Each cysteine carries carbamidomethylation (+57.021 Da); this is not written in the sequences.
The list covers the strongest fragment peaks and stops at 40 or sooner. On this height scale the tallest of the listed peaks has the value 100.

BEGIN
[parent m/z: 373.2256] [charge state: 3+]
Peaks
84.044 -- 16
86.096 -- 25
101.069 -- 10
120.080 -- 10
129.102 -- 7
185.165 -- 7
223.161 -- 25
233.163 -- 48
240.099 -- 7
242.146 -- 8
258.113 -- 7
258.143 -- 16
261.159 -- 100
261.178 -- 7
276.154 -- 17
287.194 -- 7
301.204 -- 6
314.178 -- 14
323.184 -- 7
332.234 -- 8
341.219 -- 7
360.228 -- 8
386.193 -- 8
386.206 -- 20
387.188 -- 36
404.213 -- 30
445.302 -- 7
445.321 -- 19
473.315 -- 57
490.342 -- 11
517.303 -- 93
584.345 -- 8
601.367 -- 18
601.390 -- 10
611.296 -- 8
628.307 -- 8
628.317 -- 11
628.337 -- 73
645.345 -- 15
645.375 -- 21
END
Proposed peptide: LFLVQLQEK
Chance of being right: 99%
Calculated monoisotopic mass: 1116.6543 Da; Precursor mass error: +0.6 ppm; Intensity explained: 76%; Protein: Cleavage and polyadenylation specificity factor subunit 5 (NUDT21, O43809); Protein positions: 174-182; Taxon: Homo sapiens; Measured neutral mass: 1116.655 Da
Peak labels:
mz,ion
84.04,Imm-E-H2O
86.10,Imm-L/I
120.08,Imm-F
129.10,y1-H2O
233.16,a2
258.14,y2-H2O
261.16,b2
276.15,y2
314.18,y5-H2O^2
323.18,y5^2
341.22,internal-LVQ
360.23,internal-FLV
386.21,y3-H2O
387.19,y3-NH3
404.21,y3
473.32,b4
517.30,y4
584.35,b5-NH3
601.37,b5
628.34,y5-NH3
645.35,y5

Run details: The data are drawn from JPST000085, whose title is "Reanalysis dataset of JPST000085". organism=Homo sapiens. Recorded for this sample: strain: 585A1 induced pluripotent stem cell line; material: cells. Enzymatic digestion was performed using trypsin. Run on TripleTOF 5600.